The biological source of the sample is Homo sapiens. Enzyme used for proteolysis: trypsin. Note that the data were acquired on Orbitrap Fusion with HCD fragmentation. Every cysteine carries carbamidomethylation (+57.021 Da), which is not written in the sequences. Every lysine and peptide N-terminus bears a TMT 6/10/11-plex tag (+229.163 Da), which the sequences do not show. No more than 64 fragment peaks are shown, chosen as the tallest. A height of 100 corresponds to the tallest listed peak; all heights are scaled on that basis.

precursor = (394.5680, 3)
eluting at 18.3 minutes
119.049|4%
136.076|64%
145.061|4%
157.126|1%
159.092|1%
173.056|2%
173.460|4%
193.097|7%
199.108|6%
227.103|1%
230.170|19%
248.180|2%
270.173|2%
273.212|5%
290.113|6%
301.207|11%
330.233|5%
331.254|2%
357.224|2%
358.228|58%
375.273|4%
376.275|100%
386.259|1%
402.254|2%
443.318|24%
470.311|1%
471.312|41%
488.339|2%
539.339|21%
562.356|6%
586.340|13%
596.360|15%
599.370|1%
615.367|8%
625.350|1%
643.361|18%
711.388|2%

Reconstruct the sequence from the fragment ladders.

Precursor m/z 394.5680 at 3+ works out to 1180.682 Da neutral mass.

y ions read from the C-terminal end; the starting point is water plus a proton (19.018):
y1 376.275: +357.257 = K(+229.16)
y2 539.339: +163.064 = Y
y3 596.360: +57.021 = G
y4 711.388: +115.028 = a gap consistent with D
Step from the final y ion to the whole peptide (MH+): 470.30 = possibly L/I + Q, after taking off the terminal +229.16

Here is the b series, read from the N-terminus and starting from a proton (1.007):
b1 301.207: +300.200 = A with the terminal +229.16
b2 358.228: +57.021 = G
b3 471.312: +113.084 = L/I
b4 586.340: +115.028 = a gap consistent with D
b5 643.361: +57.021 = G
Whole peptide (MH+, less water) minus the last b ion: 520.32 = possibly K(+229.16) + Y

What the steps support is AGL[gap 115.028]GYK; they leave the rest open. Each L may be isoleucine.

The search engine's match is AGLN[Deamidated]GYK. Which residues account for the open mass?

N[Deamidated] weighs 115.027, for the gap of 115.028.
The whole peptide comes to 1180.686 Da, against 1180.682 measured.

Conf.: 99%
Interpreted peaks: y1+ 376.275, y2+ 539.339, y2++ 270.173, y3+ 596.360, y4+ 711.388, b1+ 301.207, b2+ 358.228, b3+ 471.312, b4+ 586.340, b5+ 643.361, b5-H2O+ 625.350, a1+ 273.212, a2+ 330.233, a3+ 443.318, a5+ 615.367, internal N[Deamidated]G-CO 145.061, internal N[Deamidated]G 173.056, Imm-Y 136.076, intact tag 230.170